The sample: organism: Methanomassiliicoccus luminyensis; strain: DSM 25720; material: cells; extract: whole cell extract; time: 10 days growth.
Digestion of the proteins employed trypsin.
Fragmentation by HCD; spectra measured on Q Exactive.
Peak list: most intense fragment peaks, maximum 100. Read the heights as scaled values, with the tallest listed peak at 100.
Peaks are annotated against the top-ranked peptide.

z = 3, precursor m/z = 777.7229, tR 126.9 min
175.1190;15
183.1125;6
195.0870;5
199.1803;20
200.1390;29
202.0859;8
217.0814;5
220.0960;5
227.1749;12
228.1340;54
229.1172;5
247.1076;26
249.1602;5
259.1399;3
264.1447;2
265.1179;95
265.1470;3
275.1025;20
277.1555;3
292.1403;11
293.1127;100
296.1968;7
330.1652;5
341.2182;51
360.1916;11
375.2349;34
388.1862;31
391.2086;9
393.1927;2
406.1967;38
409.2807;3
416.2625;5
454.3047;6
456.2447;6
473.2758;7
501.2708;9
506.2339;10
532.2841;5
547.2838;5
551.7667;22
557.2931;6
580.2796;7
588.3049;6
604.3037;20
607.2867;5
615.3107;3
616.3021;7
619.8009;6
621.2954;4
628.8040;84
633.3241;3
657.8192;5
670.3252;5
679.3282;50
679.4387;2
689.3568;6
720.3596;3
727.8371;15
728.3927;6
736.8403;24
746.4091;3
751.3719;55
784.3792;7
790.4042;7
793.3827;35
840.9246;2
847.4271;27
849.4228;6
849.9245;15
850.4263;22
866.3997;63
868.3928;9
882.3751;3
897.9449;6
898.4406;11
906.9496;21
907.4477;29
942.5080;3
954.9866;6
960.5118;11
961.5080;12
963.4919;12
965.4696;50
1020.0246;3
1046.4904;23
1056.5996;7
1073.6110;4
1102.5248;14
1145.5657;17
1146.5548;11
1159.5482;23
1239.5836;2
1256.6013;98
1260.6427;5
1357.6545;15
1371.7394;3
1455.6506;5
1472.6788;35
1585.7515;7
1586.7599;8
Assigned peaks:
m/z 175.1190: y1
m/z 375.2349: y3
m/z 547.2838: y5
m/z 604.3037: y6
m/z 751.3719: y7
m/z 866.3997: y8
m/z 965.4696: y9
m/z 1102.5248: y10
m/z 551.7667: y10²⁺
m/z 1159.5482: y11
m/z 580.2796: y11²⁺
m/z 1256.6013: y12
m/z 628.8040: y12²⁺
m/z 1357.6545: y13
m/z 679.3282: y13²⁺
m/z 1472.6788: y14
m/z 736.8403: y14²⁺
m/z 1585.7515: y15
m/z 793.3827: y15²⁺
m/z 849.9245: y16²⁺
m/z 906.9496: y17²⁺
m/z 963.4919: y18²⁺
m/z 1020.0246: y19²⁺
m/z 293.1127: b2
m/z 406.1967: b3
m/z 633.3241: b5
m/z 746.4091: b6
m/z 259.1399: y2-NH3
m/z 1239.5836: y12-NH3
m/z 619.8009: y12-H2O²⁺
m/z 670.3252: y13-H2O²⁺
m/z 1455.6506: y14-NH3
m/z 727.8371: y14-H2O²⁺
m/z 784.3792: y15-H2O²⁺
m/z 840.9246: y16-H2O²⁺
m/z 897.9449: y17-H2O²⁺
m/z 898.4406: y17-NH3²⁺
m/z 275.1025: b2-H2O
m/z 388.1862: b3-H2O
m/z 501.2708: b4-H2O
m/z 615.3107: b5-H2O
m/z 616.3021: b5-NH3
m/z 728.3927: b6-H2O
m/z 265.1179: a2
m/z 195.0870: internal GH
m/z 199.1803: internal LI-CO
m/z 200.1390: internal IN-CO
m/z 217.0814: internal DT
m/z 227.1749: internal LI
m/z 228.1340: internal IN
m/z 229.1172: internal ID
m/z 249.1602: internal YL-CO
m/z 277.1555: internal YL
m/z 292.1403: internal PGH
m/z 330.1652: internal IDT
m/z 341.2182: internal LIN
m/z 391.2086: internal PGHV
m/z 454.3047: internal LINL
m/z 456.2447: internal NLID
m/z 506.2339: internal PGHVD
m/z 850.4263: y16²⁺ isotope
m/z 907.4477: y17²⁺ isotope
m/z 1586.7599: y15 isotope
Suggested sequence: EYLINLIDTPGHVDFGGDVTR [99%]
Modifications: none
Intensity explained: 83%
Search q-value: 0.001
Measured neutral mass: 2330.147 Da
Residues whose order the peaks leave open: E1-Y2, G17-D18, V19-T20